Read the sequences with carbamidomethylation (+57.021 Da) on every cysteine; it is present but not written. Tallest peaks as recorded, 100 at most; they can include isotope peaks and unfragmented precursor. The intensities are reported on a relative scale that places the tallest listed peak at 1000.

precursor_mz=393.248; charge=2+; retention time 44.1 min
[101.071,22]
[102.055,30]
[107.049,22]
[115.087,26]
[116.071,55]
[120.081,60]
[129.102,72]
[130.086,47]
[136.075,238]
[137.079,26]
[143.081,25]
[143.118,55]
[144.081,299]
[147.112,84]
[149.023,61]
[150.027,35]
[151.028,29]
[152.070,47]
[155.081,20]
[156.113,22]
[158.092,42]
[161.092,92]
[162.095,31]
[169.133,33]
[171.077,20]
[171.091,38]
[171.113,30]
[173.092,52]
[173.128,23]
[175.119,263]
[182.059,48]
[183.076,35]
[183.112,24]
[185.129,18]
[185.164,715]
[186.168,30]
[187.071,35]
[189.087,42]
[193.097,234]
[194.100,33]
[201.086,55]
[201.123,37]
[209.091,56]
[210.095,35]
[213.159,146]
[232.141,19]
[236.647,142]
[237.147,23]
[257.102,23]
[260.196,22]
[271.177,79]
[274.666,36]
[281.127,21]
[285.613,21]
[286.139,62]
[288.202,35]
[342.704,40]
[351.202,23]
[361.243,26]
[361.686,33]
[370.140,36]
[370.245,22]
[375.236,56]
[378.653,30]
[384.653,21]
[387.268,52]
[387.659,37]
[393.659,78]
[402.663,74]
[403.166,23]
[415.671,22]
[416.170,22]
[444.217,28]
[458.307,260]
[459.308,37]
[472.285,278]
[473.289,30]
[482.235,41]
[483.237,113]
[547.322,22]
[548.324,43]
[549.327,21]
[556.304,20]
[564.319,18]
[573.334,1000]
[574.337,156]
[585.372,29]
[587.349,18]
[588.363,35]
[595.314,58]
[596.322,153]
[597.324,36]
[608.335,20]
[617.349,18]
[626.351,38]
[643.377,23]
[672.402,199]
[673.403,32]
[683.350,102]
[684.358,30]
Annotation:
ion	m/z
y5	573.334
a2	185.164
y1	175.119
y4	458.307
y6	672.402
y5 13C	574.337
b2	213.159
y2-NH3	271.177
internal VDA	286.139
internal AV-CO	143.118
y3	387.268
y1-NH3	158.092
y4 13C	459.308
y2	288.202
internal DA	187.071
y6 13C	673.403
internal AV	171.113
a2 13C	186.168
y3-NH3	370.245
y5-NH3	556.304
Candidate peptides:
#1 LVDAVIR: 98%
Modified residues: none; Calculated monoisotopic mass: 784.4807 Da; Cleavages seen: 6 of 6; From protein: Palmitoyl-protein thioesterase 1 (AXG93_3756s1080, A0A176VGU9); Residues: 165-171; Measured neutral mass: 784.481 Da; Order not shown by the fragments: none

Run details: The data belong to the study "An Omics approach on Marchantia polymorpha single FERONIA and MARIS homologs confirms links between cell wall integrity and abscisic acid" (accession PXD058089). Sample origin: Marchantia polymorpha. Recorded for this sample: run type: fraction series; material: thallus with rhizoids; pooled conditions: Tak-1, Tak-2, Mpfer-1, Mpmri-1; extract: strong cation exchange fractionation; fraction: SCX fraction 6. Digestion enzyme: trypsin. MS/MS on Q Exactive Plus, fragmentation by HCD.